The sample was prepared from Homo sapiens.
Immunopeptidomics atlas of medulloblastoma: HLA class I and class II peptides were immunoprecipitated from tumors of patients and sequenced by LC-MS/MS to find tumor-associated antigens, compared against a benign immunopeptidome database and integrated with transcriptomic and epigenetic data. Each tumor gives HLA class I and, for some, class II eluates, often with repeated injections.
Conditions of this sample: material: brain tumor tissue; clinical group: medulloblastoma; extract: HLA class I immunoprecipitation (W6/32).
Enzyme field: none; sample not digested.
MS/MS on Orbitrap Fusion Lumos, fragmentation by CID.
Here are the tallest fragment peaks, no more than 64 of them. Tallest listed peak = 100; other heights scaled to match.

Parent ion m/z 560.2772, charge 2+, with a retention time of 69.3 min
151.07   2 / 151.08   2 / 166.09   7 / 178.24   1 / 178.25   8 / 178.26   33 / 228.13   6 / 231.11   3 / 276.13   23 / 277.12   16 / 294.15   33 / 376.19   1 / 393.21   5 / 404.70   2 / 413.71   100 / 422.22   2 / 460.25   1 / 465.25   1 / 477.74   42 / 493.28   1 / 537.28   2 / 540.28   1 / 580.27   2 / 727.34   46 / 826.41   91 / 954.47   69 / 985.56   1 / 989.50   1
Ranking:
1. HVIDDFVQF (0.99)
Molecular formula: C53H74N12O15 | Cleavages seen: 5 of 8 | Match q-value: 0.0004 | Precursor neutral mass: 1118.540 Da | Residues the ladder does not order: H1-D4
Peak assignments:
151.07   2 (unknown) / 151.08   2 (unknown) / 166.09   7 (y1+) / 178.24   1 (unknown) / 178.25   8 (unknown) / 178.26   33 (unknown) / 228.13   6 (int. VQ) / 231.11   3 (unknown) / 276.13   23 (y2-H2O+) / 277.12   16 (y2-NH3+) / 294.15   33 (y2+) / 376.19   1 (y3-NH3+) / 393.21   5 (y3+) / 404.70   2 (b7-H2O++) / 413.71   100 (b7++) / 422.22   2 (unknown) / 460.25   1 (unknown) / 465.25   1 (b4+) / 477.74   42 (b8++) / 493.28   1 (unknown) / 537.28   2 (unknown) / 540.28   1 (y4+) / 580.27   2 (b5+) / 727.34   46 (b6+) / 826.41   91 (b7+) / 954.47   69 (b8+) / 985.56   1 (unknown) / 989.50   1 (unknown)